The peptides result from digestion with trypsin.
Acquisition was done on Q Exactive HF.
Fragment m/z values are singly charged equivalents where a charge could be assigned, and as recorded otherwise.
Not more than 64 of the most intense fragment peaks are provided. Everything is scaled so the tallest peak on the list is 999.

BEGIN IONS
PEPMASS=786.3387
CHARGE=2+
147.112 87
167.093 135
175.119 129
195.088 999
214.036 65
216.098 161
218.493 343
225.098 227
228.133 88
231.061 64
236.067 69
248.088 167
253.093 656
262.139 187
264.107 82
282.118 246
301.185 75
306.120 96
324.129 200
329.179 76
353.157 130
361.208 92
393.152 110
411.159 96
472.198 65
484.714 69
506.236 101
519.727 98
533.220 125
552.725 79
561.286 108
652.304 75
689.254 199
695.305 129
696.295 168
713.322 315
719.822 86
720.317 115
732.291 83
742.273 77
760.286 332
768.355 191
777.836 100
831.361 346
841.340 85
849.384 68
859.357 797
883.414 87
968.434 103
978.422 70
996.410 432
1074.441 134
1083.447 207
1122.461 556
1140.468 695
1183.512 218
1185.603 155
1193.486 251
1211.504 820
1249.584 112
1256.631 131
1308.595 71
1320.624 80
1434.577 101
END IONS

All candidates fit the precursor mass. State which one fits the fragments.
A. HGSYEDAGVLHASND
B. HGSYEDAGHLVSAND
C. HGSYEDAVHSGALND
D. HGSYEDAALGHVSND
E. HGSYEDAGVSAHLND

HGSYEDAVHSGALND, listed as C. b and y ions matched in the spectrum: 7 for A, 7 for B, 13 for C, 7 for D and 9 for E.

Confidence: secure, 98%
Peak assignments:
167.09,a2
195.09,b2
216.10,int SGA
225.10,int HS
228.13,int LN
231.06,y2-NH3
248.09,y2
264.11,b3-H2O
282.12,b3
329.18,int SGAL
353.16,int HSGA
472.20,y5-NH3
533.22,b10-H2O++
689.25,b6
695.31,y7-H2O
696.30,y7-NH3
713.32,y7
719.82,b14++
720.32,b14++ M+1
732.29,a7
742.27,b7-H2O
760.29,b7
777.84,precursor-NH3++
831.36,a8
841.34,b8-H2O
859.36,b8
883.41,y9
978.42,b9-H2O
996.41,b9
1083.45,b10
1122.46,b11-H2O
1140.47,b11
1183.51,a12
1193.49,b12-H2O
1211.50,b12